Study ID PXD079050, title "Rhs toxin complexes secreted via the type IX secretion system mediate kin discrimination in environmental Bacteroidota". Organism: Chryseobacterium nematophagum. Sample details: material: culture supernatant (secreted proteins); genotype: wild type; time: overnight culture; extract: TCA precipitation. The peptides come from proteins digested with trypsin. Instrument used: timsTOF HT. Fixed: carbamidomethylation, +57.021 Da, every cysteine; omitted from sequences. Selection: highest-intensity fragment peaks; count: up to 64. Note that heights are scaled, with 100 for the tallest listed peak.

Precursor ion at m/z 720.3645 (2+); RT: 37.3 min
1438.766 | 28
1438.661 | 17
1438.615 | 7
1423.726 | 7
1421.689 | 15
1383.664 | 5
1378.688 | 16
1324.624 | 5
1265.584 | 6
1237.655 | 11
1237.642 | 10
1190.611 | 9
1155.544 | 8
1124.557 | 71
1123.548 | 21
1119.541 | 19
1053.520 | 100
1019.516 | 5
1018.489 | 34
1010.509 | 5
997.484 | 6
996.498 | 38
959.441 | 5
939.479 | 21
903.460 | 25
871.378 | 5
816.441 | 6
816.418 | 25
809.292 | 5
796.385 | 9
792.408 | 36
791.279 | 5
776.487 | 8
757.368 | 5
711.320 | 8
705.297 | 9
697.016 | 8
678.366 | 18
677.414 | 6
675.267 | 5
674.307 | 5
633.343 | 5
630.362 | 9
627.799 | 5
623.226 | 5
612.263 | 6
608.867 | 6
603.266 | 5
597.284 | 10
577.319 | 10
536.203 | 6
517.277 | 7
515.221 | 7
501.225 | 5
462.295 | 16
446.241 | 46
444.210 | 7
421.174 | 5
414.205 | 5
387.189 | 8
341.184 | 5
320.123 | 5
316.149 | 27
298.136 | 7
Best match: SDLAGGFNTDTTLK (90%)
Formula: C61H98N16O24
Calculated mass: 1438.6940 Da
Mass error: +14.2 ppm
Matched intensity: 43%
From protein: Type IX secretion system protein PorV domain-containing protein (D1631_08170, A0A3M7LDE2)
Species: Chryseobacterium nematophagum
Neutral mass: 1438.714 Da
Stretches of unproven order: S1-D2, T11-K14
Explained peaks:
1438.766 | 28 unassigned
1438.661 | 17 unassigned
1438.615 | 7 unassigned
1423.726 | 7 unassigned
1421.689 | 15 unassigned
1383.664 | 5 unassigned
1378.688 | 16 unassigned
1324.624 | 5 unassigned
1265.584 | 6 unassigned
1237.655 | 11 unassigned
1237.642 | 10 y12
1190.611 | 9 unassigned
1155.544 | 8 unassigned
1124.557 | 71 y11
1123.548 | 21 unassigned
1119.541 | 19 unassigned
1053.520 | 100 y10
1019.516 | 5 unassigned
1018.489 | 34 unassigned
1010.509 | 5 unassigned
997.484 | 6 unassigned
996.498 | 38 y9
959.441 | 5 unassigned
939.479 | 21 y8
903.460 | 25 unassigned
871.378 | 5 unassigned
816.441 | 6 unassigned
816.418 | 25 unassigned
809.292 | 5 unassigned
796.385 | 9 unassigned
792.408 | 36 y7
791.279 | 5 unassigned
776.487 | 8 unassigned
757.368 | 5 unassigned
711.320 | 8 unassigned
705.297 | 9 unassigned
697.016 | 8 unassigned
678.366 | 18 y6
677.414 | 6 unassigned
675.267 | 5 unassigned
674.307 | 5 unassigned
633.343 | 5 unassigned
630.362 | 9 unassigned
627.799 | 5 unassigned
623.226 | 5 unassigned
612.263 | 6 unassigned
608.867 | 6 unassigned
603.266 | 5 unassigned
597.284 | 10 unassigned
577.319 | 10 y5
536.203 | 6 unassigned
517.277 | 7 unassigned
515.221 | 7 unassigned
501.225 | 5 b6
462.295 | 16 y4
446.241 | 46 unassigned
444.210 | 7 b5
421.174 | 5 unassigned
414.205 | 5 unassigned
387.189 | 8 b4
341.184 | 5 unassigned
320.123 | 5 unassigned
316.149 | 27 b3
298.136 | 7 b3-H2O